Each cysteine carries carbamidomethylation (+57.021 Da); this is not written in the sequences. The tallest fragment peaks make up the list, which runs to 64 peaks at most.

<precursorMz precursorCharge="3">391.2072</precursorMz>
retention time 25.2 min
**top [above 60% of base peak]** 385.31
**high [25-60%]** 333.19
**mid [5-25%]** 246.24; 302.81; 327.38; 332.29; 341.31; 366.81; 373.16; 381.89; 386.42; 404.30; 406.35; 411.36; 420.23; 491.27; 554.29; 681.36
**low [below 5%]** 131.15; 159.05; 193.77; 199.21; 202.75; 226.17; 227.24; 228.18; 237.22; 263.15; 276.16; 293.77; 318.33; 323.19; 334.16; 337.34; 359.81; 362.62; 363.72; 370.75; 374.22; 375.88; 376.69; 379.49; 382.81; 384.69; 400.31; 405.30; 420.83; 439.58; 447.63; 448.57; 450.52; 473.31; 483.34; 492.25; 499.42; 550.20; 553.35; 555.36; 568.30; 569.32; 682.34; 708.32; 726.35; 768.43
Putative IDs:
* TEHSLLSAGTR [99%]
Modified residues: none; Calculated monoisotopic mass: 1170.5993 Da; Precursor error: +0.4 ppm; Matched intensity: 43%; Measured neutral mass: 1170.600 Da; Order not shown by the fragments: T1-L5
Labelled peaks:
* 276.16 = y2
* 333.19 = y3
* 404.30 = y4
* 491.27 = y5
* 246.24 = y5^2+
* 302.81 = y6^2+
* 568.30 = b5
* 681.36 = b6
* 341.31 = b6^2+
* 768.43 = b7
* 384.69 = b7^2+
* 420.23 = b8^2+
* 499.42 = b10^2+
* 332.29 = b6-H2O^2+
* 411.36 = b8-H2O^2+
* 405.30 = y4 isotope
* 492.25 = y5 isotope
* 569.32 = b5 isotope
* 682.34 = b6 isotope

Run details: Source species: Mus musculus. Conditions of this sample: strain: C57BL/6; material: brain cortex. Protease used: trypsin. Instrument: Orbitrap Fusion Lumos, CID. Expect fragment mass errors of up to 0.5 m/z.